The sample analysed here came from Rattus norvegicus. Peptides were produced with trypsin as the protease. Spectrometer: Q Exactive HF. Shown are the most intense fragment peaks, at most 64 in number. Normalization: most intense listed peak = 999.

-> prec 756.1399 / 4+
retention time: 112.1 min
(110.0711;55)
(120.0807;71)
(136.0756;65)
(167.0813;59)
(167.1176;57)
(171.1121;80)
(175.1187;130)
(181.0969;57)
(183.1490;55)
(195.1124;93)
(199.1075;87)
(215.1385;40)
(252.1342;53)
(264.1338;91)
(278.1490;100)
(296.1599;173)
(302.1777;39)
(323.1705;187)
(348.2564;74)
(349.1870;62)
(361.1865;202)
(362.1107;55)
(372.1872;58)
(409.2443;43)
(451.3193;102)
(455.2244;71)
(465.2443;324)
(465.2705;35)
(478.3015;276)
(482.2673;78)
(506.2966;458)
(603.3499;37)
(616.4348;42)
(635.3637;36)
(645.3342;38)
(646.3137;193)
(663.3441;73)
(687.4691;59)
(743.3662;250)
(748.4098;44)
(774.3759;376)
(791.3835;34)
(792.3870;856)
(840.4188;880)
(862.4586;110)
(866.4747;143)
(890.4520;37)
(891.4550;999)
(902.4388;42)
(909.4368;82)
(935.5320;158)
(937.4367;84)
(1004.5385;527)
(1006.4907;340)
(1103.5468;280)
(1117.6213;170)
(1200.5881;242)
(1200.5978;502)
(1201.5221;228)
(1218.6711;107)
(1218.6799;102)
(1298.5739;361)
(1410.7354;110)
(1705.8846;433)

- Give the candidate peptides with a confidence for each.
  (+304.21)-C(+57.02)PTEVLLTPPTPLPPPS(+79.97)PPPASTDR, probability 99%

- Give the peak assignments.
  167.1176 -> int. PP-CO | 171.1121 -> int. PT-CO | 175.1187 -> y1 | 181.0969 -> int. PT-H2O | 195.1124 -> int. PP | 199.1075 -> int. PT | 215.1385 -> int. LT | 278.1490 -> int. TPP-H2O | 296.1599 -> int. TPP | 362.1107 -> int. PPS(+79.97) | 372.1872 -> y7^2 | 409.2443 -> int. LTPP | 455.2244 -> y9-H3PO4^2 | 465.2443 -> b1 | 506.2966 -> int. PPTPL | 603.3499 -> int. PPTPLP | 645.3342 -> b3-H2O | 646.3137 -> y6 | 663.3441 -> b3 | 743.3662 -> y7 | 774.3759 -> b4-H2O | 792.3870 -> b4 | 840.4188 -> y8 | 891.4550 -> b5 | 902.4388 -> y17^2 | 909.4368 -> y9-H3PO4 | 1004.5385 -> b6 | 1006.4907 -> y10-H3PO4 | 1103.5468 -> y11-H3PO4 | 1117.6213 -> b7 | 1200.5978 -> y12-H3PO4 | 1201.5221 -> y11 | 1218.6711 -> b8 | 1298.5739 -> y12 | 1410.7354 -> y14-H3PO4 | 1705.8846 -> y17-H3PO4

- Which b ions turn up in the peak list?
  b1, b3, b4, b5, b6, b7 and b8.

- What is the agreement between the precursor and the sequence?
  The calculated m/z comes out at 756.1386, for an error of +1.7 ppm.